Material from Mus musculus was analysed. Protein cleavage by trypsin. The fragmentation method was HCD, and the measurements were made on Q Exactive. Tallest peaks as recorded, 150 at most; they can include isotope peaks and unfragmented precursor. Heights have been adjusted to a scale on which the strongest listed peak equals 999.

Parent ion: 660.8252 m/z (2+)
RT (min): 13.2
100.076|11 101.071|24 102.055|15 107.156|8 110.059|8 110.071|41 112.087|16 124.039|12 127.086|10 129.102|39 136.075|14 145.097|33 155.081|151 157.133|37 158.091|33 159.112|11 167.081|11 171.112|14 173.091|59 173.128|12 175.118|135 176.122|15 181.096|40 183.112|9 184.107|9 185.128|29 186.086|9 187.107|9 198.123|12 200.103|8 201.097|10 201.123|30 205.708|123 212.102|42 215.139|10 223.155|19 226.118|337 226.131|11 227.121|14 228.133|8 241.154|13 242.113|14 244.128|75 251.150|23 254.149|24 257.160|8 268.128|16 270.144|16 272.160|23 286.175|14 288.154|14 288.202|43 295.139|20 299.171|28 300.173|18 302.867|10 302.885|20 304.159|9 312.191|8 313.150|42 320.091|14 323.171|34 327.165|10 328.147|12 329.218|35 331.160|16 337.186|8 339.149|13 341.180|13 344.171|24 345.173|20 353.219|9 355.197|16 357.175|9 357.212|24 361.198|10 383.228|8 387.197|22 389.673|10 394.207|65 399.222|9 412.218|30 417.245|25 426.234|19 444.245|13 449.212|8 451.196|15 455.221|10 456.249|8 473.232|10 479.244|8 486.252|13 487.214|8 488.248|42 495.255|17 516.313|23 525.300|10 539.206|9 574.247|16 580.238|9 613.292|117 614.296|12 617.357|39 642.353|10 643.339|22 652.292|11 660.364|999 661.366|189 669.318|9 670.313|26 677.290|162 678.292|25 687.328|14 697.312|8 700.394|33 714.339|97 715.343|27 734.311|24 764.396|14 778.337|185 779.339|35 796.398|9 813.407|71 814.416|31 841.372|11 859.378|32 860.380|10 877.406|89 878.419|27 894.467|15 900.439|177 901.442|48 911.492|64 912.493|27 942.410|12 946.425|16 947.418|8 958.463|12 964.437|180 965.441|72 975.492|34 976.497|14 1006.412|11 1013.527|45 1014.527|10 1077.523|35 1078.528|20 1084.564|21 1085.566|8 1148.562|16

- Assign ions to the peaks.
  * 226.118 = b3-H2O
* 778.337 = y6
* 964.437 = y8
* 900.439 = y8-CH4SO
* 677.290 = y5
* 155.081 = b2-H2O
* 175.118 = y1
* 613.292 = y5-CH4SO
* 714.339 = y6-CH4SO
* 877.406 = y7
* 244.128 = b3
* 965.441 = y8 iso1
* 813.407 = y7-CH4SO
* 173.091 = b2
* 901.442 = y8-CH4SO iso1
* 1013.527 = y9-CH4SO
* 157.133 = internal AL-CO
* 329.218 = a4
* 779.339 = y6 iso1
* 1077.523 = y9
* 145.097 = a2
* 158.091 = y1-NH3
* 814.416 = y7-CH4SO iso1
* 201.123 = internal LS
* 185.128 = internal AL
* 715.343 = y6-CH4SO iso1
* 678.292 = y5 iso1
* 254.149 = internal ALS-H2O
* 357.212 = b4
* 272.160 = internal ALS
* 387.197 = y3-CH4SO
* 1084.564 = y10-CH4SO
* 1078.528 = y9 iso1
* 426.234 = b5-H2O
* 112.087 = immonium R-NH3
* 270.144 = internal SVT-H2O
* 1148.562 = y10
* 946.425 = y8-H2O
* 102.055 = immonium E
* 176.122 = y1 iso1
* 451.196 = y3
* 288.154 = internal SVT
* 227.121 = b3-H2O iso1
* 286.175 = internal TAL
* 444.245 = b5
* 173.128 = internal LS-CO
* 328.147 = internal TPE
* 614.296 = y5-CH4SO iso1
* 159.112 = internal SV-CO
* 389.673 = y6(2+)
* 525.300 = b6-H2O
* 1014.527 = y9-CH4SO iso1
* 580.238 = y4
* 183.112 = internal LS-H2O
* 304.159 = y2
* 187.107 = internal SV
* 1085.566 = y10-CH4SO iso1

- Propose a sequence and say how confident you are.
  ATALSVTPEM(+15.99)ER (99%)
Probable second peptide in the scan: KDENSINGM(+15.99)PNM(+15.99)TVELR, charge 3, m/z 660.64; its peaks: y2 288.202, y3 417.245, b4 487.214, y4 516.313, b5 574.247, y5 617.357, b6 687.328, y6 764.396, y8 975.492